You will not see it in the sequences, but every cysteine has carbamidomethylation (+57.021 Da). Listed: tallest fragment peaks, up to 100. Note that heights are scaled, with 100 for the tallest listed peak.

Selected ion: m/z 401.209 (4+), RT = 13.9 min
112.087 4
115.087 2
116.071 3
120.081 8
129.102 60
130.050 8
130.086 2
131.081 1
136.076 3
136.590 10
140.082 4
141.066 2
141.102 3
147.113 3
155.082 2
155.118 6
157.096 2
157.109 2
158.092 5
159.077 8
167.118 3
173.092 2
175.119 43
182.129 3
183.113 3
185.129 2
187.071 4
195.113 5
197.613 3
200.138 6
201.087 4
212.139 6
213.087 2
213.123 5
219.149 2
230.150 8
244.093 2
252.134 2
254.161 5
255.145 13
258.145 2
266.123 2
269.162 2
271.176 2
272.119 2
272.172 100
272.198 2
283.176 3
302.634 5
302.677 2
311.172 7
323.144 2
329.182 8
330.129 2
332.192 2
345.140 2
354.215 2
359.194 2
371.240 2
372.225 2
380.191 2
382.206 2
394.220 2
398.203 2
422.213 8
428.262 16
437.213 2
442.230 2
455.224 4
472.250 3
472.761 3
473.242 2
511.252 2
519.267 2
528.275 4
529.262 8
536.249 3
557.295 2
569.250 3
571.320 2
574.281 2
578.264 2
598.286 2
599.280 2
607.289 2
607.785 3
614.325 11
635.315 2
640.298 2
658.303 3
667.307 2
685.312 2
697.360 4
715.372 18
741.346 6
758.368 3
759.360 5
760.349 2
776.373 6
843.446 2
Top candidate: KAEAEETKTGEGVPR
Match confidence: 0.99
PTMs: none; Molecular formula: C66H112N20O26; Calculated monoisotopic mass: 1600.8057 Da; Intensity explained: 72%; Bonds covered: 11 of 14; Source protein: Calreticulin (A0A068Y3H4); Protein's organism: Echinococcus multilocularis; Neutral mass: 1600.807 Da
Fragment matches: 272.172: y2; 129.102: internal GV-CO; 175.119: y1; 715.372: y7; 428.262: y4; 255.145: y2-NH3; 614.325: y6; 136.590: y2++; 329.182: b3; 529.262: b5; 230.150: internal TK; 159.077: internal TG; 311.172: b3-H2O; 212.139: internal TK-H2O; 200.138: b2; 741.346: b7-H2O; 158.092: y1-NH3; 254.161: y2-H2O; 759.360: b7; 528.275: y10-H2O++; 201.087: internal AE; 112.087: Imm-R-NH3; 187.071: internal GE; 697.360: y7-H2O; 182.129: b2-H2O; 607.785: b12-NH3++; 472.761: y9++; 658.303: b6; 183.113: b2-NH3; 382.206: b4-H2O; 607.289: b12-H2O++; 345.140: internal TGEG; 330.129: internal EAE; 141.066: internal TG-H2O; 157.096: internal GV; 640.298: b6-H2O; 173.092: internal AE-CO; 244.093: internal GEG; 371.240: y3; 359.194: internal ETK; 157.109: y1-H2O; 511.252: b5-H2O; 354.215: y3-NH3; 131.081: internal TG-CO

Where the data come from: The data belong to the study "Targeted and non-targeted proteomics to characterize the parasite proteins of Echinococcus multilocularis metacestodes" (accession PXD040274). Material from Echinococcus multilocularis was analysed. Sample conditions: material: metacestode vesicle tissue; method: nanoLC C18, Q Exactive, data-dependent label-free. The digesting enzyme was trypsin. The method of fragmentation was HCD.